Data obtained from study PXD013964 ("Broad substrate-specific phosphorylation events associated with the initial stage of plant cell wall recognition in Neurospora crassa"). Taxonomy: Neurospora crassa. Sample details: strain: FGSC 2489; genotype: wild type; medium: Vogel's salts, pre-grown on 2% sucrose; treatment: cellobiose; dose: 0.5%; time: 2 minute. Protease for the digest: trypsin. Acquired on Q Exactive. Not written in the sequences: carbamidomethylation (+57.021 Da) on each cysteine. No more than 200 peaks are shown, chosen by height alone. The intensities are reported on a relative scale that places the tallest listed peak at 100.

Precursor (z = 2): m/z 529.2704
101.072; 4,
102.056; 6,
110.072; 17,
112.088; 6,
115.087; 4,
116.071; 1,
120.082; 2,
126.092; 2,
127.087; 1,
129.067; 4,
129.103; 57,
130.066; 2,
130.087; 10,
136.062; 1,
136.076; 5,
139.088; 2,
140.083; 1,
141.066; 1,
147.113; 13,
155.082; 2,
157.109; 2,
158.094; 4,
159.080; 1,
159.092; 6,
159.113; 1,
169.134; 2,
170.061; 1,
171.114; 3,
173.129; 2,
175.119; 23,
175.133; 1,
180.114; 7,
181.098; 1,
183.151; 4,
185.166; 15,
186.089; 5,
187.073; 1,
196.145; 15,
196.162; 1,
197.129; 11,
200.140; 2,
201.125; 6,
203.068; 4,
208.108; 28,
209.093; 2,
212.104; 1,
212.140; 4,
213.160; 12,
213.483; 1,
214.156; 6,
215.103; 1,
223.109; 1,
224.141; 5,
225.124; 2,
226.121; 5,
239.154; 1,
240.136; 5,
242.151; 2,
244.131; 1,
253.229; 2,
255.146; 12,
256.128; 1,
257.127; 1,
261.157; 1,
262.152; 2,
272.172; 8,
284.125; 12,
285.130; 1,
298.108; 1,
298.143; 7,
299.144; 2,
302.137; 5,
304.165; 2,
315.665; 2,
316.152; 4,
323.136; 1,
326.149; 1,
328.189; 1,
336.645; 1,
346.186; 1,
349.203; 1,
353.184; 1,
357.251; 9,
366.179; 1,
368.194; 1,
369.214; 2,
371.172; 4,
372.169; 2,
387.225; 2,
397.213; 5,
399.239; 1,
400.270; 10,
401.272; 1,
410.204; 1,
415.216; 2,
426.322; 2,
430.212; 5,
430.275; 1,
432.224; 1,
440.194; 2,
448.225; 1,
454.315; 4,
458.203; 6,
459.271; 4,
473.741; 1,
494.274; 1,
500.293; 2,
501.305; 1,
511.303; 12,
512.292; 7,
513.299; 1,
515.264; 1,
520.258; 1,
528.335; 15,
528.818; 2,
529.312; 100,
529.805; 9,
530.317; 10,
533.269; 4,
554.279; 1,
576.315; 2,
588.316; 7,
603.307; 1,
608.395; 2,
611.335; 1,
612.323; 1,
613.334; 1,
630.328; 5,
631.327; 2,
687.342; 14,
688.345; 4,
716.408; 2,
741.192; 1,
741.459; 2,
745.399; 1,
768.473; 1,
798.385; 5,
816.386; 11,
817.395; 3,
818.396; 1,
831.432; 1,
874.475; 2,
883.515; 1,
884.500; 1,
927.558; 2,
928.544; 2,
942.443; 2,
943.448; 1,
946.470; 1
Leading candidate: QLEGPTQER [secure]
Theoretical neutral mass: 1056.5200 Da; Error: +5.9 ppm; Backbone bonds with an ion: 7 of 8; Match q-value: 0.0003; Source protein: SEP-domain-containing protein (NCU01100, Q1K877); Taxon: Neurospora crassa; Neutral mass: 1056.526 Da
Peak identities: {"101.07": "a1", "102.06": "E immonium", "112.09": "R-NH3 immonium", "157.11": "y1-H2O", "158.09": "y1-NH3", "175.12": "y1", "214.16": "a2", "224.14": "b2-H2O", "225.12": "b2-NH3", "242.15": "b2", "304.17": "y2", "315.67": "y5 2+", "353.18": "b3-H2O", "410.20": "b4-H2O", "432.22": "y3", "515.26": "y4-H2O", "520.26": "precursor-H2O 2+", "533.27": "y4", "612.32": "y5-H2O", "630.33": "y5", "631.33": "y5 M+1", "687.34": "y6", "688.35": "y6 M+1", "798.39": "y7-H2O", "816.39": "y7", "817.40": "y7 M+1", "818.40": "y7 M+2"}